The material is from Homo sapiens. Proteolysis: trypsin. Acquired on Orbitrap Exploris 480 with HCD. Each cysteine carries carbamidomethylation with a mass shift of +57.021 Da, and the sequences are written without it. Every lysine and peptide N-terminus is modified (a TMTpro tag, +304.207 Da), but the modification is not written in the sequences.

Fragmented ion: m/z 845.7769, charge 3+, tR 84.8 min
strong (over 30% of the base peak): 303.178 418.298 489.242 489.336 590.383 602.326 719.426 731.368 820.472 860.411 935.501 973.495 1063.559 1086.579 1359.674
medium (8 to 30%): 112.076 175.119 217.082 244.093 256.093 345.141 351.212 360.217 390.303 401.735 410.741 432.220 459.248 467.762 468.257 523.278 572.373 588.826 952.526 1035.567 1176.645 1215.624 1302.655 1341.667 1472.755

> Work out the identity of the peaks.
{"175.119": "y1 +R", "303.178": "y2 +Q", "432.220": "y3 +E", "489.242": "y4 +G", "602.326": "y5 +L", "731.368": "y6 +E", "860.411": "y7 +E", "973.495": "y8 +I", "1086.579": "y9 +I", "1215.624": "y10 +E", "1302.655": "y11 +S", "1359.674": "y12 +G", "1472.755": "y13 +I", "418.298": "b1 +I", "489.336": "b2 +A", "590.383": "b3 +T", "719.426": "b4 +E", "820.472": "b5 +T", "935.501": "b6 +D", "1063.559": "b7 +Q", "1176.645": "b8 +I", "1341.667": "y12-H2O", "572.373": "b3-H2O", "390.303": "a1", "1035.567": "a7", "217.082": "internal-TD", "244.093": "internal-DQ", "345.141": "internal-TDQ"}

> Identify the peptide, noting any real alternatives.
IATETDQIGSEIIEELGEQR (confidence 99%)

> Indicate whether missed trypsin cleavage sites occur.
No, none.